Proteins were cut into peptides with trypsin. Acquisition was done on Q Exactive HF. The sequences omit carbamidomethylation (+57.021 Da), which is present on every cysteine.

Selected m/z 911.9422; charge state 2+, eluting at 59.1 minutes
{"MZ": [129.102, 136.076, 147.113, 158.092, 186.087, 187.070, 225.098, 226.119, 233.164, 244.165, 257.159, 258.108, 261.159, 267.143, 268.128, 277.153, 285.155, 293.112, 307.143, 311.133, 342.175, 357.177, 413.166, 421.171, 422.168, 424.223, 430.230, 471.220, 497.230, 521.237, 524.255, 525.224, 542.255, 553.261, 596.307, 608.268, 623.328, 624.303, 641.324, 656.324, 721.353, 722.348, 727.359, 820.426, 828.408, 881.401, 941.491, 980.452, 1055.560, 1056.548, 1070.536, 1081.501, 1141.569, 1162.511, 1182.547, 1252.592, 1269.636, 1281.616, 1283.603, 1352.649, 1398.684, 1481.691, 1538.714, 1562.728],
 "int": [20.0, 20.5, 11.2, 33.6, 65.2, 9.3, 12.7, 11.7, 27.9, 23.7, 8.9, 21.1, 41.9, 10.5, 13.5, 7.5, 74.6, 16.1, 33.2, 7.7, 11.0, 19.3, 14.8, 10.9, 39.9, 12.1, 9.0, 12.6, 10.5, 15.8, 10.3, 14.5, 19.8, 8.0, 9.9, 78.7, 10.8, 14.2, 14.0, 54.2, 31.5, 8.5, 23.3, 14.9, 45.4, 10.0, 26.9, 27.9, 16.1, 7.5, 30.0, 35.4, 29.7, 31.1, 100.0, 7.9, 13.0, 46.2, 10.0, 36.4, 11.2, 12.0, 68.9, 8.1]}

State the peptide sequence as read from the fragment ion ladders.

The uncharged mass of the precursor at m/z 911.9422 (2+) is 1821.870 Da.

We read the y series from the C-terminus, starting from water plus a proton (19.018):
y1 147.113: +128.095 = K
y2 307.143: +160.030 = C(+57.02)
y3 422.168: +115.025 = D
y4 521.237: +99.069 = V
y5 608.268: +87.031 = S
y6 721.353: +113.085 = L/I
y7 820.426: +99.073 = V
y8 980.452: +160.026 = C(+57.02)
y9 1081.501: +101.049 = T
y10 1182.547: +101.046 = T
y11 1281.616: +99.069 = V
y12 1352.649: +71.033 = A
y13 1481.691: +129.042 = E
y14 1538.714: +57.023 = G
Delta (MH+ - last y): 284.16 = a gap consistent with Q + R

b-ion series, N-terminus onward, starting at 1.007 (a proton):
b2 186.087: +185.080 = a gap consistent with A + N, or G + Q
b3 285.155: +99.068 = V
b4 342.175: +57.020 = G
b5 471.220: +129.045 = E
b6 542.255: +71.035 = A
b7 641.324: +99.069 = V

That gives [gap 185.080]VGEAVTTCVLSVDCK; these steps do not settle the rest. Each L may be isoleucine.

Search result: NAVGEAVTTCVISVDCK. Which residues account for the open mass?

185.080 = NA (calculated 185.080)
The whole peptide comes to 1821.860 Da, against 1821.870 measured.

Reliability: 90%
Fragment annotation: 1182.55 y10, 608.27 y5, 285.16 b3, 1538.71 y14, 186.09 b2, 1281.62 y11, 422.17 y3, 1352.65 y12, 1081.50 y9, 158.09 a2, 307.14 y2, 721.35 y6, 980.45 y8, 258.11 int(GEA), 129.10 y1-H2O, 542.26 b6, 357.18 int(AVGE), 521.24 y4, 820.43 y7, 525.22 b6-NH3, 624.30 b7-NH3, 641.32 b7, 268.13 b3-NH3, 471.22 b5, 1481.69 y13, 147.11 y1, 342.18 b4, 267.14 b3-H2O, 187.07 int(GE), 257.16 a3
Another precursor seems to contribute: IFYEQAEITAPEGEPK, 2+, precursor 911.45. Ions: 244.17 y2, 261.16 b2, 424.22 b3, 430.23 y4, 553.26 b4, 656.32 y6, 727.36 y7, 828.41 y8, 881.40 b7, 941.49 y9, 1070.54 y10, 1141.57 y11, 1269.64 y12